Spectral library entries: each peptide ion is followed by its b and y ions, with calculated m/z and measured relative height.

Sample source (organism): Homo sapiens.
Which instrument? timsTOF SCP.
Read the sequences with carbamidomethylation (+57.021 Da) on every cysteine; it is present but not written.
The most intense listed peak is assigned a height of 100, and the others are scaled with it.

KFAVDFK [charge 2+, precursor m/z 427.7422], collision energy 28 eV
276.171/25.34 (b2)
347.208/22.42 (b3)
508.277/31.13 (y4)
561.303/9.23 (b5)
579.314/36.94 (y5)
708.372/26.12 (b6)
726.382/100.00 (y6)

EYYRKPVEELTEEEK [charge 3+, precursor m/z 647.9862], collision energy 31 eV
276.155/35.77 (y2)
293.113/42.38 (b2)
370.690/89.40 (b5^2)
405.198/64.26 (y3)
439.211/90.72 (y7^2)
533.272/44.36 (b8^2)
534.241/70.85 (y4)
597.793/41.72 (b9^2)
601.793/58.30 (y10^2)
612.278/58.94 (b4)
635.288/92.72 (y5)
654.335/100.00 (b10^2)
704.859/68.90 (b11^2)
740.373/14.58 (b5)
743.891/53.66 (y12^2)
748.372/58.30 (y6)
769.380/49.66 (b12^2)
825.423/37.74 (y13^2)
833.902/58.30 (b13^2)
877.415/20.53 (y7)
898.423/50.98 (b14^2)
906.954/93.36 (y14^2)
936.494/21.85 (b7)
1006.458/47.68 (y8)
1105.526/35.11 (y9)
1202.579/50.98 (y10)

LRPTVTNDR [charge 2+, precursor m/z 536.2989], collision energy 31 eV
290.146/98.14 (y2)
404.189/62.40 (y3)
468.293/100.00 (b4)
567.361/66.06 (b5)
604.305/80.71 (y5)
668.409/70.65 (b6)
705.353/89.89 (y6)
782.452/55.96 (b7)
802.405/74.32 (y7)
897.479/90.82 (b8)
958.506/82.57 (y8)

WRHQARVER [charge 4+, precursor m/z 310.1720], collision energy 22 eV
240.627/27.91 (b3^2)
304.162/38.33 (y2)
315.688/48.34 (y5^2)
340.175/22.50 (b5^2)
343.188/33.74 (b2)
379.717/100.00 (y6^2)
403.230/52.49 (y3)
448.246/43.75 (y7^2)
480.247/36.67 (b3)
630.368/39.99 (y5)
758.427/38.33 (y6)

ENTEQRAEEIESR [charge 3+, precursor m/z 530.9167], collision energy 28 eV
244.093/47.17 (b2)
262.151/28.42 (y2)
391.194/68.90 (y3)
417.204/47.17 (y7^2)
479.715/40.48 (b8^2)
495.254/32.79 (y8^2)
504.278/31.45 (y4)
559.283/96.34 (y9^2)
623.805/95.65 (y10^2)
633.320/78.61 (y5)
674.329/100.00 (y11^2)
708.815/27.10 (b12^2)
731.350/36.45 (y12^2)
762.363/14.05 (y6)
829.380/21.74 (b7)
833.400/27.10 (y7)
958.422/24.74 (b8)

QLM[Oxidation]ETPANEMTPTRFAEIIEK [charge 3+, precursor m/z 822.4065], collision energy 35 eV
276.155/100.00 (y2)
389.185/17.19 (b3)
502.324/46.09 (y4)
518.228/26.56 (b4)
602.340/59.38 (y10^2)
619.276/72.66 (b5)
652.864/71.88 (y11^2)
782.906/78.12 (y13^2)
923.972/43.75 (y16^2)
974.496/56.25 (y17^2)
1038.990/57.03 (b18^2)
1039.017/72.66 (y18^2)
1112.535/33.59 (y19^2)

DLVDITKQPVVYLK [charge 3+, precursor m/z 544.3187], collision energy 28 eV
229.118/43.65 (b2)
260.197/22.72 (y2)
328.187/19.18 (b3)
359.729/35.40 (y6^2)
423.260/32.15 (y3)
443.214/19.76 (b4)
487.805/21.53 (y8^2)
522.329/26.54 (y4)
538.329/45.14 (y9^2)
556.298/23.30 (b5)
594.871/18.58 (y10^2)
621.397/15.04 (y5)
652.385/60.79 (y11^2)
657.345/5.61 (b6)
686.380/19.76 (b12^2)
701.919/65.48 (y12^2)
718.450/100.00 (y6)
785.440/24.19 (b7)
846.508/24.49 (y7)
913.499/22.12 (b8)
974.603/11.80 (y8)
1010.552/15.93 (b9)
1075.651/36.87 (y9)

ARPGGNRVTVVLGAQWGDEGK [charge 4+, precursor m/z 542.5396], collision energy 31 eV
355.196/100.00 (b7^2)
410.185/91.06 (y7^2)
448.204/61.18 (y4)
504.789/94.04 (b10^2)
505.225/99.27 (y5)
554.323/96.29 (b11^2)
610.865/75.39 (b12^2)
639.375/80.62 (b13^2)
674.894/74.61 (b14^2)
691.305/47.02 (y6)
738.923/48.51 (b15^2)

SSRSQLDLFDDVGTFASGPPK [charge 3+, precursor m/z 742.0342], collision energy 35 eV
398.240/52.59 (y4)
431.227/100.00 (y9^2)
444.233/91.65 (b8^2)
485.272/67.97 (y5)
546.263/46.80 (b5)
556.309/26.93 (y6)
659.347/60.25 (b6)
703.377/27.56 (y7)
710.839/55.76 (b13^2)
774.374/59.62 (b7)
804.425/48.71 (y8)
861.446/13.46 (y9)
960.515/24.35 (y10)

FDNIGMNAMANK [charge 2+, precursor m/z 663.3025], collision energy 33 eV
261.156/58.89 (y2)
263.103/46.58 (b2)
332.193/48.63 (y3)
377.146/52.73 (b3)
463.233/86.28 (y4)
490.230/30.13 (b4)
534.270/100.00 (y5)
648.313/57.52 (y6)
779.354/43.14 (y7)
836.375/43.85 (y8)
863.372/33.57 (b8)
949.459/26.71 (y9)
1063.502/48.63 (y10)